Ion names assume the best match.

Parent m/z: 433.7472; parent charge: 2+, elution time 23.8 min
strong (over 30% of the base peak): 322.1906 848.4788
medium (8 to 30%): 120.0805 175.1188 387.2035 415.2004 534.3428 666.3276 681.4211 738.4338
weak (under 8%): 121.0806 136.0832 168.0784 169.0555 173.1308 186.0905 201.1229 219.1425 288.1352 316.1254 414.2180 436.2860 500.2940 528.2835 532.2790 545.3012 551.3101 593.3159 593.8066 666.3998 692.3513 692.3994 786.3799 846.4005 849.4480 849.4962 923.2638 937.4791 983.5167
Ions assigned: y1 +R at 175.12, y2 +F at 322.19, y4 +VI at 534.34, y5 +F at 681.42, y6 +G at 738.43, b2 +QG at 186.09, b5 +FVI at 545.30, b2-H2O at 168.08, b3-NH3 at 316.13, b4-H2O at 414.22, b4-NH3 at 415.20, b5-NH3 at 528.28, immonium F at 120.08
Putative peptide: QGFVIFR (0.99)
Mods: none | Monoisotopic mass: 865.4810 Da | Precursor mass error: -1.4 ppm | Intensity explained: 45% | Cleavages seen: 5 of 6 | Residues the ladder does not order: V4-I5

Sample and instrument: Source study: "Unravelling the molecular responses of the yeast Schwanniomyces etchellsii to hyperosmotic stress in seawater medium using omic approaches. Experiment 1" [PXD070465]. Sample conditions: organism: Schwanniomyces etchellsii; strain: CECT 11406; material: yeast cells. The proteins had been digested by trypsin. The mass spectrometer used for acquisition was TripleTOF 6600+.